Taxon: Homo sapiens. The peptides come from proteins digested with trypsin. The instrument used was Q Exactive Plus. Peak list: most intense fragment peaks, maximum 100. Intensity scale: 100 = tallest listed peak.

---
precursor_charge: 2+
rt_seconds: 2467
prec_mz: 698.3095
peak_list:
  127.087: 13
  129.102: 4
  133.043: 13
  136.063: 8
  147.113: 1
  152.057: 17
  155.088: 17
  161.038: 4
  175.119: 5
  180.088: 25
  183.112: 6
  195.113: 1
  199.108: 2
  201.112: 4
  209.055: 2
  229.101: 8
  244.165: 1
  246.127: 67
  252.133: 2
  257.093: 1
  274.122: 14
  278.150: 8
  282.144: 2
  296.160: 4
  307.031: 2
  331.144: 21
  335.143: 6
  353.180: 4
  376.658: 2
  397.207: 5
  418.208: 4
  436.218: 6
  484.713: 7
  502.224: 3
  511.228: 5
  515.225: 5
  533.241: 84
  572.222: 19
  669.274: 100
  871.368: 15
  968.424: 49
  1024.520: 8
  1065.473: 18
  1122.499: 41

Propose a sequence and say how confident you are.
1. C(+57.02)LGPPTTPGPY(+79.97)R (confidence 99%)

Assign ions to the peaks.
175.119: y1, 572.222: y4, 669.274: y5, 871.368: y7, 968.424: y8, 484.713: y8(2+), 1065.473: y9, 533.241: y9(2+), 1122.499: y10, 274.122: b2, 331.144: b3, 376.658: y6-H2O(2+), 133.043: a1, 246.127: a2, 195.113: internal-PP, 199.108: internal-PT, 252.133: internal-GPP, 278.150: internal-PPT-H2O, 296.160: internal-PPT, 353.180: internal-GPPT, 397.207: internal-PPTT

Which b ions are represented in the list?
b2 and b3.

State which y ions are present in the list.
y1, y4, y5, y7, y8, y9 and y10.